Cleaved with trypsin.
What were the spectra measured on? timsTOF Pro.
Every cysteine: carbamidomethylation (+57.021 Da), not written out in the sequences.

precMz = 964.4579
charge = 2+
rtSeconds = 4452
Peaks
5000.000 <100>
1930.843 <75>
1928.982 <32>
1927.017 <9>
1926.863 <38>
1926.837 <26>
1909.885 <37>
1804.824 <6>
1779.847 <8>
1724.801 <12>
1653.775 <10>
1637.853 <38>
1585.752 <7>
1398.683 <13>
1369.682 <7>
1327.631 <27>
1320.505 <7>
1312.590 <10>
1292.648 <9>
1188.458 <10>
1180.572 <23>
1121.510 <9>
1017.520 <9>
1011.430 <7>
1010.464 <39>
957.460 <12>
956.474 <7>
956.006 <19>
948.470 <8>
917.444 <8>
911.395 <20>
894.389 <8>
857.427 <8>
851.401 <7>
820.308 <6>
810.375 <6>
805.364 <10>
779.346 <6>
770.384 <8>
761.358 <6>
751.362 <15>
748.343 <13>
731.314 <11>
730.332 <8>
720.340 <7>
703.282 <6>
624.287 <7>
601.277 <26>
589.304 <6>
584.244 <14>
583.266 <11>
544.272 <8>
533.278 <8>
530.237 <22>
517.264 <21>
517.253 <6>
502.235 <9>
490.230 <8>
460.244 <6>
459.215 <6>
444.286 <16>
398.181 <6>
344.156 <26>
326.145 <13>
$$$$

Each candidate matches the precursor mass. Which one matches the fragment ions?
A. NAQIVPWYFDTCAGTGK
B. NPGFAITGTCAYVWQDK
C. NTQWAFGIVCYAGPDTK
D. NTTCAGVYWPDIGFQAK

Answer C: NTQWAFGIVCYAGPDTK. b and y ions matched to peaks: 1 for A, 0 for B, 14 for C and 0 for D.

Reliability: 99%
Ions assigned: y4 at 460.244; y5 at 517.264; y7 at 751.362; y8 at 911.395; y9 at 1010.464; y11 at 1180.572; y12 at 1327.631; y13 at 1398.683; b3 at 344.156; b4 at 530.237; b5 at 601.277; b6 at 748.343; b7 at 805.364; b9 at 1017.520; b3-H2O at 326.145; b5-H2O at 583.266; b5-NH3 at 584.244; b6-H2O at 730.332; b6-NH3 at 731.314